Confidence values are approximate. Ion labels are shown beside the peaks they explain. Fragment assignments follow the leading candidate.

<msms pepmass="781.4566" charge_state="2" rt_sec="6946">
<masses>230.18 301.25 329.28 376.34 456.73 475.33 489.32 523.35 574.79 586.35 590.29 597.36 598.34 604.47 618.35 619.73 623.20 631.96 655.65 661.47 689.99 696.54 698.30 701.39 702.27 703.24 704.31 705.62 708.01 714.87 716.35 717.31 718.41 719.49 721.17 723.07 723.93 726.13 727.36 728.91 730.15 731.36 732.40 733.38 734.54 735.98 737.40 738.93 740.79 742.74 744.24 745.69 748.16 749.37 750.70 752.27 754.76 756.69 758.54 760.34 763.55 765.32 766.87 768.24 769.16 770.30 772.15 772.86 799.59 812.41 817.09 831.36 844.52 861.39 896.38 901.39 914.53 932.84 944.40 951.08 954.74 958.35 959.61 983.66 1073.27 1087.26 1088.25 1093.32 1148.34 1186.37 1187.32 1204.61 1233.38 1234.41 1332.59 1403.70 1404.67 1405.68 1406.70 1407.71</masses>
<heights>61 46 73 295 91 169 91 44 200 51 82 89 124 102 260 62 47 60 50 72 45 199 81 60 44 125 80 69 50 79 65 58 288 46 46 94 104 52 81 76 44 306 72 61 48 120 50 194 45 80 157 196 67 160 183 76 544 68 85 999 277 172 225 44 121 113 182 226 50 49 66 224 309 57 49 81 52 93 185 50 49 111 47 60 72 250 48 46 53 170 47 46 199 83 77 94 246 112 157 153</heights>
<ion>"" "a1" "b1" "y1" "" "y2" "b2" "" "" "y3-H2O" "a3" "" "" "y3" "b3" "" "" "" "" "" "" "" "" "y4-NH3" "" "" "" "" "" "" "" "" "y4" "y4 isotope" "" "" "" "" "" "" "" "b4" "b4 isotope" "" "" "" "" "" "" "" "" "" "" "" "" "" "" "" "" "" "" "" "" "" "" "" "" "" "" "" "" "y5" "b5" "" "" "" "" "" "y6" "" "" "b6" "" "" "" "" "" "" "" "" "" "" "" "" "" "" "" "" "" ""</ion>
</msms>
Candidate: [TMT6plex]-VC[Carbamidomethyl]ELINEVK[TMT6plex]
Posterior probability: 99%
Formula: C63[13C]8H122N14[15N]2O20S
Calculated monoisotopic mass: 1560.8951 Da
Source protein: Zinc finger protein 618 (ZNF618, Q5T7W0)
Taxon: Homo sapiens
Neutral mass: 1560.899 Da

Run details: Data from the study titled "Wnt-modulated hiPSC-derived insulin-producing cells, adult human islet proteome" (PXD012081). Taxonomy: Homo sapiens. Sample conditions: run type: fraction series; material: hiPSC-derived pancreatic endocrine cells and adult pancreatic islets (mixed in TMT pool); extract: basic pH reversed-phase peptide fraction. The proteins underwent trypsin digestion. Fragment spectra were generated by CID and measured on Orbitrap Fusion. The fragment scans are low resolution (about ±0.5 m/z).